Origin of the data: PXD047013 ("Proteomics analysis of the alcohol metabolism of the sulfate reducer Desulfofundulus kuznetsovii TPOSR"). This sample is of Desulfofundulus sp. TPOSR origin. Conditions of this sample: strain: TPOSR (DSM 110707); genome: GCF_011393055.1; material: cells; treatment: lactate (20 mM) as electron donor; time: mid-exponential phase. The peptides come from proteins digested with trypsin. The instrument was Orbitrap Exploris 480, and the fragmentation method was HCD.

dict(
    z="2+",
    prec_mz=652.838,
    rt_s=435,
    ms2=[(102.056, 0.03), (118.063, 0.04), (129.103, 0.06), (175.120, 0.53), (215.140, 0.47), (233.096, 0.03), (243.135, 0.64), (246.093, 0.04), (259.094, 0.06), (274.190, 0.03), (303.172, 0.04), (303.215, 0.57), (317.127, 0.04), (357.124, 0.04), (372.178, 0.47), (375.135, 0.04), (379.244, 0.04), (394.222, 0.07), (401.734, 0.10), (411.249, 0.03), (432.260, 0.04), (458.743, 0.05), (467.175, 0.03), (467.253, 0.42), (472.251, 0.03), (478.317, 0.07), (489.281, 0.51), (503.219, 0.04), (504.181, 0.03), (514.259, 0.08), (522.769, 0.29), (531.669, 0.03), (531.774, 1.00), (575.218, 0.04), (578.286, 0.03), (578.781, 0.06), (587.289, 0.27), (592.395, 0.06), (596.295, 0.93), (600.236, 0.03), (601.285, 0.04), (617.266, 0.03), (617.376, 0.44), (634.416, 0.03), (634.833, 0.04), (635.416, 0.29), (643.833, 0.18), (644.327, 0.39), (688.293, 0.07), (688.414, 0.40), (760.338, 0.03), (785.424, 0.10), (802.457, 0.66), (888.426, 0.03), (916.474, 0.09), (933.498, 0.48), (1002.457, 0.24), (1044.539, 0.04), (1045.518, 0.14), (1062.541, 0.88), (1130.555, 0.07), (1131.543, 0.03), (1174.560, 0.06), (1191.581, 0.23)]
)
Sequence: IEEMNAKGEKR
Posterior probability: 99%
Elemental formula: C53H93N17O19S | Theoretical neutral mass: 1303.6554 Da | Matched intensity: 90%
What each peak is:
E immonium	102.056
y1	175.120
a2	215.140
b2	243.135
int MN	246.093
int EE	259.094
y2	303.215
int MNA	317.127
int EMN-H2O	357.124
b3	372.178
int EMN	375.135
y7 2+	401.734
y3	432.260
y8-NH3 2+	458.743
y8 2+	467.253
y4-NH3	472.251
y4	489.281
b4	503.219
int EEMN	504.181
y9-H2O 2+	522.769
y9 2+	531.774
y10-H2O 2+	587.289
y10 2+	596.295
b5-NH3	600.236
b5	617.266
y5	617.376
prec-H2O 2+	643.833
prec-NH3 2+	644.327
b6	688.293
y6	688.414
y7-NH3	785.424
y7	802.457
y8-NH3	916.474
y8	933.498
b9	1002.457
y9-H2O	1044.539
y9-NH3	1045.518
y9	1062.541
b10	1130.555
y10-NH3	1174.560
y10	1191.581